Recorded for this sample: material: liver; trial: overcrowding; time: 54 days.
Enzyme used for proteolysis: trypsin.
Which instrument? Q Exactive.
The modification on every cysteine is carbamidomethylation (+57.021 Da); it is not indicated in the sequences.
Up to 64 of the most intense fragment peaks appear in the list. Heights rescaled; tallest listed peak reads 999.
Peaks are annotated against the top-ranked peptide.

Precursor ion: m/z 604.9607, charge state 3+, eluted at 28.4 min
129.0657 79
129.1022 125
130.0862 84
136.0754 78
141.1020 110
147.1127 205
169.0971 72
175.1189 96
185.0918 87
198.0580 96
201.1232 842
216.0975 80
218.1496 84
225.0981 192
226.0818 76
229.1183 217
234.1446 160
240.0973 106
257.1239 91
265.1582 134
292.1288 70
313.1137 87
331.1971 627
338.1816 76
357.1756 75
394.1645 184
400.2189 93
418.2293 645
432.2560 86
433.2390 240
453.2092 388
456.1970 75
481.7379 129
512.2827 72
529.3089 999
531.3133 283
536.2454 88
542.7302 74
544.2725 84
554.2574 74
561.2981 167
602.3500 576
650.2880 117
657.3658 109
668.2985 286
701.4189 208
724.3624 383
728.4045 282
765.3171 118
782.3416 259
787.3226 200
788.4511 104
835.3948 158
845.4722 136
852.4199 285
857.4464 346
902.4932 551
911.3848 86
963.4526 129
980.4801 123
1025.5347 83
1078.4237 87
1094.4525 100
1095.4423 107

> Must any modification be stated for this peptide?
No, there is none to report.

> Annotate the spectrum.
147.1127 (y1 +K) | 234.1446 (y2 +S) | 331.1971 (y3 +P) | 418.2293 (y4 +S) | 531.3133 (y5 +I) | 602.3500 (y6 +A) | 701.4189 (y7 +V) | 788.4511 (y8 +S) | 845.4722 (y9 +G) | 902.4932 (y10 +G) | 225.0981 (b2 +HS) | 338.1816 (b3 +L) | 453.2092 (b4 +D) | 554.2574 (b5 +T) | 668.2985 (b6 +N) | 782.3416 (b7 +N) | 911.3848 (b8 +E) | 456.1970 (b8++) | 129.1022 (y1-H2O) | 130.0862 (y1-NH3) | 400.2189 (y4-H2O) | 536.2454 (b5-H2O) | 650.2880 (b6-H2O) | 765.3171 (b7-NH3) | 1094.4525 (b11-H2O) | 1095.4423 (b11-NH3) | 185.0918 (int(SP)) | 201.1232 (int(SL)) | 216.0975 (int(TN)) | 229.1183 (int(LD))

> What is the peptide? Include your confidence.
1. HSLDTNNEGGSVAISPSK (near certain, 99%)

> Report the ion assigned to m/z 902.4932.
The annotation at m/z 902.4932 is y10, which stands for the last 10 residues (GGSVAISPSK), charge 1+.

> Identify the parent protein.
pancreatic elastase II (LOC115584397, A0A671X997), residues 88 to 105; it is shared, with other genes numbering 1.

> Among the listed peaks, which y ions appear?
y1, y2, y3, y4, y5, y6, y7, y8, y9 and y10.